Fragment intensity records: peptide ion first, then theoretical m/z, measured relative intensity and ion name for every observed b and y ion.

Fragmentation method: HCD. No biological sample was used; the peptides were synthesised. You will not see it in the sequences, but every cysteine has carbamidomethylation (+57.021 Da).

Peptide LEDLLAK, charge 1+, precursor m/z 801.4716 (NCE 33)
147.1128 9 y1
218.1499 19 y2
243.1339 10 b2
331.2340 22 y3
358.1609 100 b3
444.3181 16 y4
471.2449 57 b4
584.3290 11 b5
655.3661 3 b6

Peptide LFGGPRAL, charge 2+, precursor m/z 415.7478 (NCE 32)
261.1598 4 b2
456.2929 5 y4
513.3143 8 y5
570.3358 100 y6
717.4042 31 y7

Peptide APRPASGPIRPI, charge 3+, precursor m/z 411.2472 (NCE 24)
169.0972 2 b2
211.6292 2 b4 2+
229.1547 4 y2
247.1477 5 b5 2+
290.6637 9 b6 2+
298.2000 100 y5 2+
319.1745 12 b7 2+
325.1983 3 b3
326.7107 24 y6 2+
367.7008 4 b8 2+
370.2267 3 y7 2+
385.2558 16 y3
422.2510 2 b4
454.2716 2 y9 2+
493.2881 20 b5
498.3398 30 y4
502.2934 4 b10 2+
532.3222 12 y10 2+
580.3202 17 b6
580.8486 46 y11 2+
595.3926 38 y5
637.3416 35 b7
652.4141 13 y6
739.4461 4 y7

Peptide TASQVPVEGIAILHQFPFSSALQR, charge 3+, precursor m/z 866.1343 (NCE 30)
173.0921 17 b2
175.1190 3 y1
260.1241 3 b3
388.1827 16 b4
487.2511 14 b5
574.3307 2 y5
659.3386 4 y11 2+
661.3628 2 y6
715.8806 2 y12 2+
772.4226 1 y13 2+
807.9412 5 y14 2+
808.4312 5 y7
892.9940 9 y16 2+
905.4839 19 y8
957.5153 6 y17 2+
1007.0494 3 y18 2+
1052.5524 15 y9
1053.5575 6 b11
1055.5758 100 y19 2+
1105.1100 10 y20 2+
1180.6110 12 y10
1212.6554 3 y22 2+
1317.6698 16 y11
1430.7539 11 y12
1543.8380 2 y13
1544.8431 2 b15
1614.8751 3 y14

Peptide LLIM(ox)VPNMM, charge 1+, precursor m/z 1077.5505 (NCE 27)
227.1754 9 b2
340.2595 13 b3
487.2949 64 b4
492.1945 100 y4
586.3633 63 b5
591.2629 20 y5
683.4160 4 b6
738.2983 5 y6
797.4590 4 b7
851.3824 6 y7
928.4995 14 b8

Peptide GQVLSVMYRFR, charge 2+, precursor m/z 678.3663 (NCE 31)
175.1190 38 y1
186.0873 100 b2
285.1557 67 b3
322.1874 13 y2
398.2398 9 b4
436.2340 7 y6 2+
478.2885 7 y3
479.7500 7 y7 2+
536.2921 18 y8 2+
585.8262 23 y9 2+
641.3518 9 y4
649.8555 7 y10 2+
772.3923 13 y5
871.4607 12 y6
958.4927 32 y7
1034.5452 13 b9
1071.5768 29 y8
1170.6453 12 y9
1181.6135 11 b10

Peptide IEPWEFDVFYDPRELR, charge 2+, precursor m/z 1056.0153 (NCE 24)
175.1190 2 y1
288.2030 6 y2
597.8170 7 y9 2+
655.3086 2 b5
670.3995 100 y5
728.8646 4 y11 2+
785.4265 2 y6
802.3770 2 b6
917.4039 5 b7
934.9520 36 y14 2+
999.4733 2 y15 2+
1016.4724 10 b8
1095.5582 2 y8
1163.5408 5 b9
1194.6266 8 y9
1326.6041 2 b10
1441.6311 27 b11
1823.8275 2 b14

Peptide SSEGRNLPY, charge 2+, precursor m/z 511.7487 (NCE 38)
175.0713 12 b2
182.0812 8 y1
279.1339 100 y2
392.2180 2 y3
517.2365 17 b5
631.2794 63 b6
662.3621 2 y5
719.3835 28 y6
744.3635 37 b7
848.4261 29 y7
935.4581 4 y8

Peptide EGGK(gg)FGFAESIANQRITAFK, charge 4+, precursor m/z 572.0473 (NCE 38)
147.1128 81 y1
183.1128 5 y3 2+
187.0713 6 b2
294.1812 65 y2
365.2183 30 y3
466.2660 19 y4
486.2307 9 b4
489.2800 26 y8 2+
524.7985 96 y9 2+
579.3501 7 y5
581.3406 46 y10 2+
624.8566 100 y11 2+
633.2991 9 b5
681.3654 14 y17 3+
689.3779 69 y12 2+
724.8964 40 y13 2+
735.4512 11 y6
798.4307 7 y14 2+
826.9414 8 y15 2+
837.3890 5 b7
863.5098 17 y7
900.4756 6 y16 2+
908.4261 5 b8
977.5527 45 y8
1048.5898 98 y9
1161.6738 13 y10
1248.7059 14 y11
1448.7856 3 y13

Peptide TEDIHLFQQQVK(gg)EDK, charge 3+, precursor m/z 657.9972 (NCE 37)
147.1128 38 y1
231.0975 52 b2
262.1397 43 y2
298.6374 7 b5 2+
346.1245 41 b3
391.1823 30 y3
459.2086 4 b4
492.7429 4 b8 2+
556.7722 5 b9 2+
596.2675 74 b5
633.3203 100 y4
709.3515 63 b6
732.3887 61 y5
757.3915 7 y11 2+
856.4199 38 b7
860.4472 16 y6
984.4785 20 b8
988.5058 9 y7
1112.5371 8 b9
1116.5643 7 y8
1263.6328 12 y9
1376.7168 9 y10